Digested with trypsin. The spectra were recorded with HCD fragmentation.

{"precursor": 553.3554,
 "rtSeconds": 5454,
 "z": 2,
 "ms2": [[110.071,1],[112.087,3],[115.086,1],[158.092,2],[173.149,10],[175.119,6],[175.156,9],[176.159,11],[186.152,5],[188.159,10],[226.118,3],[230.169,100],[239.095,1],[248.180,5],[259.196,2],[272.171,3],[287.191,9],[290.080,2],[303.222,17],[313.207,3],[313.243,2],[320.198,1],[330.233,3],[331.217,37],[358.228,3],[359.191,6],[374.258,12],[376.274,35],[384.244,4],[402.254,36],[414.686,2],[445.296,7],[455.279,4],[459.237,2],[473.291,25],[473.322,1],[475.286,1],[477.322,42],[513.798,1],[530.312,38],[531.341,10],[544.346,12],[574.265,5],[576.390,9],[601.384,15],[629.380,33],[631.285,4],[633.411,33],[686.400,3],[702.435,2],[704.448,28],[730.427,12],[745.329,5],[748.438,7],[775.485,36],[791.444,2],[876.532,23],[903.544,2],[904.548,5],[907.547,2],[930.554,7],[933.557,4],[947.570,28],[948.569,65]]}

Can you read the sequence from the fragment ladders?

Precursor neutral mass is 1104.696 Da (m/z 553.3554, charge state 2+).

The y-ion series, read from the C-terminus, with a start of 19.018 (water plus a proton):
y1 376.274: +357.256 = K(+229.16)
y2 477.322: +101.048 = T
y3 576.390: +99.068 = V
y4 633.411: +57.021 = G
y5 704.448: +71.037 = A
y6 775.485: +71.037 = A
MH+ exceeds the last y ion by 330.22, corresponding to T with the terminal +229.16

b series, N-terminal end first, starting from the mass of a proton (1.007):
b1 331.217: +330.210 = T with the terminal +229.16
b2 402.254: +71.037 = A
b3 473.291: +71.037 = A
b4 530.312: +57.021 = G
b5 629.380: +99.068 = V
b6 730.427: +101.047 = T
MH+ minus water minus the last b ion: 357.27 = K(+229.16)

Peptide: [TMT6plex]-TAAGVTK[TMT6plex] | calculated mass: 1104.691 Da.

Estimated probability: 99%
Identified fragments: 376.27 is y1, 477.32 is y2, 576.39 is y3, 633.41 is y4, 704.45 is y5, 775.49 is y6, 331.22 is b1, 402.25 is b2, 473.29 is b3, 530.31 is b4, 629.38 is b5, 730.43 is b6, 384.24 is b2-H2O, 455.28 is b3-H2O, 303.22 is a1, 374.26 is a2, 445.30 is a3, 601.38 is a5, 702.44 is a6, 544.35 is precursor-H2O^2+, 230.17 is whole tag